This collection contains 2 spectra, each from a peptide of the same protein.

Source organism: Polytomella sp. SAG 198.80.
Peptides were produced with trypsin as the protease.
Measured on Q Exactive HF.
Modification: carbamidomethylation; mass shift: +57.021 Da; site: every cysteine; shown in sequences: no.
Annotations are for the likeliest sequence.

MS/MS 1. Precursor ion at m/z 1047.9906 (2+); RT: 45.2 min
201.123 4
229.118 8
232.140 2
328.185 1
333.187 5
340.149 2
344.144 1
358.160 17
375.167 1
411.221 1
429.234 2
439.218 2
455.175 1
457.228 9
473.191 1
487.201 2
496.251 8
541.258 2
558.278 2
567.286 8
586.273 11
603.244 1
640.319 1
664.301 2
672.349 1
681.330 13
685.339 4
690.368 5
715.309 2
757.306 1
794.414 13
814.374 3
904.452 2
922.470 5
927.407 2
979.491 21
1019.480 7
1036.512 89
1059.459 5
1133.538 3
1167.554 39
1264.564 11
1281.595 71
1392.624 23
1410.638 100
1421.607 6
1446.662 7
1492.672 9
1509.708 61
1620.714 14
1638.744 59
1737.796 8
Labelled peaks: 232.140 y2, 333.187 y3, 496.251 y4, 567.286 y5, 681.330 y6, 794.414 y7, 922.470 y8, 979.491 y9, 1036.512 y10, 1167.554 y11, 1281.595 y12, 1410.638 y13, 1509.708 y14, 1638.744 y15, 229.118 b2, 358.160 b3, 457.228 b4, 586.273 b5, 685.339 b6, 814.374 b7, 1059.459 b9, 664.301 y6-NH3, 1019.480 y10-NH3, 1264.564 y12-NH3, 1392.624 y13-H2O, 1492.672 y14-NH3, 340.149 b3-H2O, 439.218 b4-H2O, 201.123 a2, 429.234 a4, 558.278 a5, 328.185 int. VEV
Candidate peptides:
- DLEVEVENMGGQLNAYTGR (high)

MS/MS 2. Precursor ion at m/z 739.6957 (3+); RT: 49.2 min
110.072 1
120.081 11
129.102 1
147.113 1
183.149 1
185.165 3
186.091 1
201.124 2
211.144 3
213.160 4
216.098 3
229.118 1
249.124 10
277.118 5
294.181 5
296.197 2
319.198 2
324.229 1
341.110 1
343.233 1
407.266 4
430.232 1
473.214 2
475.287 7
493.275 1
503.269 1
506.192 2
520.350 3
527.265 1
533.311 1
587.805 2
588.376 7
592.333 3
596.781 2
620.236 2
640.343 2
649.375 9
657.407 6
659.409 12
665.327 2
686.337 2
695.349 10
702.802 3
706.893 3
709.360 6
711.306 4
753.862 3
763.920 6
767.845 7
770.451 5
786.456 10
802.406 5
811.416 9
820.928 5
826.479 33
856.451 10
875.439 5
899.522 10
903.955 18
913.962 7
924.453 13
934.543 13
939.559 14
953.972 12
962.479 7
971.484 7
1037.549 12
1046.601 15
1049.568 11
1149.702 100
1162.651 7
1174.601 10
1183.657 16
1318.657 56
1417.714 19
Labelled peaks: 147.113 y1, 294.181 y2, 407.266 y3, 520.350 y4, 657.407 y5, 786.456 y6, 899.522 y7, 1046.601 y8, 1183.657 y9, 592.333 y9++, 706.893 y12++, 763.920 y13++, 820.928 y14++, 856.451 y15++, 913.962 y16++, 277.118 b2, 506.192 b4, 129.102 y1-H2O, 962.479 y17-NH3++, 249.124 a2, 493.275 int. LEHL, 527.265 int. HFLE, 110.072 immonium H, 120.081 immonium F
Candidate peptides:
- FENDANNGTAHFLEHLLFK (high)

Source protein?
mitochondrial processing peptidase (PPAR00522_LOCUS13793, A0A7S0V6E6, Polytomella parva).

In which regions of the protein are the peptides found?
FENDANNGTAHFLEHLLFK (92-110), DLEVEVENMGGQLNAYTGR (119-137).

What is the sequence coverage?
Coverage by residue: 38 of 494 (8%).